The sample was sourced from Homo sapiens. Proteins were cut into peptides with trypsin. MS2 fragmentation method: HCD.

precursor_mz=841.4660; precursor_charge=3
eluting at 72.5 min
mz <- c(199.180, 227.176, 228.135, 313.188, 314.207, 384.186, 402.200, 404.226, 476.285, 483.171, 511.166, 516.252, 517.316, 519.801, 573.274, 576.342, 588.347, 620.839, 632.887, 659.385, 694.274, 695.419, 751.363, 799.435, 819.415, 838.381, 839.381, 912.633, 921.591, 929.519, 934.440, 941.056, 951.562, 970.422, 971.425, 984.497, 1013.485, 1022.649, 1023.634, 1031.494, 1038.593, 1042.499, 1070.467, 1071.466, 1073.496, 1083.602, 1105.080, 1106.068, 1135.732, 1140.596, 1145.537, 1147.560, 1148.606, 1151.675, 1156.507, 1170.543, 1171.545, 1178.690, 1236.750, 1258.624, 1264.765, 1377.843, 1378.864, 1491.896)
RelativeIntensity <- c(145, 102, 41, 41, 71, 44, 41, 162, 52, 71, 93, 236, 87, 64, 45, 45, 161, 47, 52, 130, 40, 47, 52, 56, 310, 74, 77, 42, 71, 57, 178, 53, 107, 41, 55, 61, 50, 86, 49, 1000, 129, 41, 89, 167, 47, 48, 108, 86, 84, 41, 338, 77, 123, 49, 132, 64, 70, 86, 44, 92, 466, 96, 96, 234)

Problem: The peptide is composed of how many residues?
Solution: 23 amino acid residues.

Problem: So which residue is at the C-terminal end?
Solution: R, that is, arginine.

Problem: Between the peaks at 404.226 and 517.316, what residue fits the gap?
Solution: The residue matching the gap of 113.090 is leucine or isoleucine (L/I), residue mass 113.084.

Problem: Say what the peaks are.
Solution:
* 199.180 = a2
* 227.176 = b2
* 228.135 = internal-IN
* 314.207 = b3
* 404.226 = y3
* 516.252 = y9^2
* 517.316 = y4
* 573.274 = y10^2
* 588.347 = y5
* 632.887 = b12^2
* 659.385 = y6
* 695.419 = b7
* 819.415 = y7
* 921.591 = b9
* 934.440 = y8
* 1013.485 = y9-H2O
* 1022.649 = b10
* 1031.494 = y9
* 1105.080 = y20^2
* 1135.732 = b11
* 1145.537 = y10
* 1148.606 = y21^2
* 1258.624 = y11
* 1264.765 = b12
* 1377.843 = b13
* 1491.896 = b14

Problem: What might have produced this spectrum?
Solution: LLSPGARLITIEINPDC[Carbamidomethyl]AAITQR
Confidence in the match: confident

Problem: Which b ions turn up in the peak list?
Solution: b2, b3, b7, b9, b10, b11, b12, b13 and b14.

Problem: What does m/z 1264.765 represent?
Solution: m/z: 1264.765 | Ion: b12 | Description: the first 12 residues (LLSPGARLITIE), charge 1+

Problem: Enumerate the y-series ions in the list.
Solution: y3, y4, y5, y6, y7, y8, y9, y10, y11, y20 and y21.